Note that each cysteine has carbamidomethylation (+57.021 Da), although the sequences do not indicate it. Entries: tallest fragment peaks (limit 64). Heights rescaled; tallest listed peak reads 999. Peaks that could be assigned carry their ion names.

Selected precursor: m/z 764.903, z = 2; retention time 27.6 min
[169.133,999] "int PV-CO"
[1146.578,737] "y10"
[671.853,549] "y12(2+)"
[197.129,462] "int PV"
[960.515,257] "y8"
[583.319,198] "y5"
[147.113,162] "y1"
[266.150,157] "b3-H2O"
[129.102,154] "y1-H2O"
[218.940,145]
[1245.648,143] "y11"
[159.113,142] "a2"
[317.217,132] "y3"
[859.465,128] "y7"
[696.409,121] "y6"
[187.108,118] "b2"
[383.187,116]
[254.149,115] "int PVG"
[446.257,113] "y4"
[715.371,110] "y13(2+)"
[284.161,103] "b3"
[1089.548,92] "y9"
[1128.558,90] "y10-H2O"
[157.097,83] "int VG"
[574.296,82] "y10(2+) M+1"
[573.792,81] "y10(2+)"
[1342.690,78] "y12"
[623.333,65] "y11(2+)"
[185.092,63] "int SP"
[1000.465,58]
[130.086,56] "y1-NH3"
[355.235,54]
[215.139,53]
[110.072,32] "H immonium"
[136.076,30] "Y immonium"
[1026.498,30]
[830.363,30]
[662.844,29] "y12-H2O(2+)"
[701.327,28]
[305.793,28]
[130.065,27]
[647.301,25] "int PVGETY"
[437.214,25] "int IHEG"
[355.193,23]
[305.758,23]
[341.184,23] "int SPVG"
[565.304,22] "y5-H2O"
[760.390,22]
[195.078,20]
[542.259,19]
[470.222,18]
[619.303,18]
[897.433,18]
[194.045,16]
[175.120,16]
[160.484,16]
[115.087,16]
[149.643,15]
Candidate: VSPVGETYIHEGLK, near certain, 99%
Share of listed intensity explained: 88%; Taxon: Homo sapiens

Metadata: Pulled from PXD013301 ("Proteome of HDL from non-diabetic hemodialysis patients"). organism=Homo sapiens. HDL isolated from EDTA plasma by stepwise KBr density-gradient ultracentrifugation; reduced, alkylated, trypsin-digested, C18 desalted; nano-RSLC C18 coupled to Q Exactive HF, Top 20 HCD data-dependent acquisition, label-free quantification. Sample details: material: HDL from plasma; clinical group: healthy control (potential kidney donor). Proteins were digested with trypsin.